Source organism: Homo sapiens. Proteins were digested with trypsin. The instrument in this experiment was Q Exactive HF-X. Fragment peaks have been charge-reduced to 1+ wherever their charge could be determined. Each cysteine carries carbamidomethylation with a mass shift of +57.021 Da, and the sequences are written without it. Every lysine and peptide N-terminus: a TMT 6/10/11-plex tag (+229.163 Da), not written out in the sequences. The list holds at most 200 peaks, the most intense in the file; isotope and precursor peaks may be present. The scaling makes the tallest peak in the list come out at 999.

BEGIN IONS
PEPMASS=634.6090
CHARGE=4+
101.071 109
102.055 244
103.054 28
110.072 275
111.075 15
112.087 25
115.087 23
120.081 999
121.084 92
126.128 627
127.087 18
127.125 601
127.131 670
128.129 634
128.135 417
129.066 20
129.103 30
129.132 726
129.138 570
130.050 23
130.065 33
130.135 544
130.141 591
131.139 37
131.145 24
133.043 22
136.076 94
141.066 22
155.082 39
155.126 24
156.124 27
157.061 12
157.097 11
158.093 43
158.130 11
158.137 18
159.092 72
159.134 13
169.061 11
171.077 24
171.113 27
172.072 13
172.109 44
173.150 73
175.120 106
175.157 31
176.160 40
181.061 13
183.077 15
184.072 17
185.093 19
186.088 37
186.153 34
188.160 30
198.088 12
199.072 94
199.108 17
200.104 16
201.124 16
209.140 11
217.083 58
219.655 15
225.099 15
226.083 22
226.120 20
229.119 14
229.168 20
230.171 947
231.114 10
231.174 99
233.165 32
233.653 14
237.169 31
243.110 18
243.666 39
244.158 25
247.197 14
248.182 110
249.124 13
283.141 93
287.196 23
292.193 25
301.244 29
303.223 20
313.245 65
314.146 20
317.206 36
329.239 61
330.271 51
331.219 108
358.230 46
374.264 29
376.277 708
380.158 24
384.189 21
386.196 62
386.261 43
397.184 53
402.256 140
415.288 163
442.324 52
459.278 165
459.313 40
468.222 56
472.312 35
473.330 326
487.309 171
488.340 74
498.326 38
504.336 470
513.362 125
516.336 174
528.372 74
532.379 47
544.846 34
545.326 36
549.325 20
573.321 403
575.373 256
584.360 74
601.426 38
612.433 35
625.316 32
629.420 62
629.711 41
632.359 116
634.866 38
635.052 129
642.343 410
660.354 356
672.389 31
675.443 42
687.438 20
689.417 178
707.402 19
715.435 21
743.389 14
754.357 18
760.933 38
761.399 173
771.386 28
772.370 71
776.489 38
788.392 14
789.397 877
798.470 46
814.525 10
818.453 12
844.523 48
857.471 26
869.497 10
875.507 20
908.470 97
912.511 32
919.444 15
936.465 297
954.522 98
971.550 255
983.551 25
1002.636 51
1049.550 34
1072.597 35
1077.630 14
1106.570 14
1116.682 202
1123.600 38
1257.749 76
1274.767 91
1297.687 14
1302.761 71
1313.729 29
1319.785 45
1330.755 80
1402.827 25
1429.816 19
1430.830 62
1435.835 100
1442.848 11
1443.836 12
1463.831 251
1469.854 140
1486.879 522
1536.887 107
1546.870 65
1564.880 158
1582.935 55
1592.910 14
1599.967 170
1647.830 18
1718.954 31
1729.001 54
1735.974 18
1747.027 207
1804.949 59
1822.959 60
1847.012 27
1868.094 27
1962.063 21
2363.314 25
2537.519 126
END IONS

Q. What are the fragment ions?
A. 101.071: imm(Q), 102.055: imm(E), 120.081: imm(F), 121.084: imm(F) M+1, 126.128: reporter, 127.087: internal PG-CO, 127.125: reporter, 127.131: reporter, 128.129: reporter, 128.135: reporter, 129.066: internal AG, 129.132: reporter, 129.138: reporter, 130.135: reporter, 130.141: reporter, 131.139: reporter, 131.145: reporter, 155.082: internal PG, 158.093: internal GQ-CO, 171.113: internal LG, 172.072: internal GN, 172.109: internal AQ-CO, 186.088: internal GQ, 199.072: internal SE-H2O, 199.108: internal TP, 200.104: internal AQ, 217.083: internal SE, 230.171: cleaved tag, 231.174: cleaved tag M+1, 243.110: internal QN, 244.158: y(2)-NH3^2, 283.141: internal PGQ, 303.223: a(1), 314.146: internal QNA, 331.219: b(1), 374.264: a(2), 376.277: y(1), 384.189: internal TPGQ, 397.184: internal PGQN, 402.256: b(2), 415.288: internal GK, 459.278: b(3), 459.313: internal KT, 468.222: internal PGQNA, 487.309: y(2)-NH3, 498.326: internal GKT-H2O, 504.336: y(2), 516.336: internal GKT, 528.372: internal LGK, 545.326: a(4), 573.321: b(4), 575.373: y(3), 629.420: internal LGKT, 632.359: a(5), 642.343: b(5)-H2O, 660.354: b(5), 672.389: y(4)-NH3, 675.443: internal FLGK, 689.417: y(4), 715.435: y(9)^2, 761.399: a(6), 771.386: b(6)-H2O, 772.370: b(6)-NH3, 789.397: b(6), 857.471: y(6)-NH3, 908.470: a(7), 919.444: b(7)-NH3, 936.465: b(7), 954.522: y(7)-NH3, 971.550: y(7), 1049.550: b(8), 1072.597: y(8), 1106.570: b(9), 1435.835: a(10), 1463.831: b(10), 1469.854: y(10)-NH3, 1486.879: y(10), 1536.887: a(11), 1546.870: b(11)-H2O, 1564.880: b(11), 1582.935: y(11)-NH3, 1599.967: y(11), 1718.954: b(13), 1747.027: y(12), 1847.012: b(14)

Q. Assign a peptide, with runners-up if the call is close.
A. TAGNSEFLGKTPGQNAQK (confidence 99%)

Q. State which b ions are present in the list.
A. b1, b2, b3, b4, b5, b6, b7, b8, b9, b10, b11, b13 and b14.

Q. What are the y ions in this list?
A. y1, y2, y3, y4, y7, y8, y9, y10, y11 and y12.

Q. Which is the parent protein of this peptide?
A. Eukaryotic translation initiation factor 4 gamma 2 (EIF4G2, P78344), residues 32 to 49.

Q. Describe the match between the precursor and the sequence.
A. Error +0.3 ppm vs. calculated m/z 634.6088.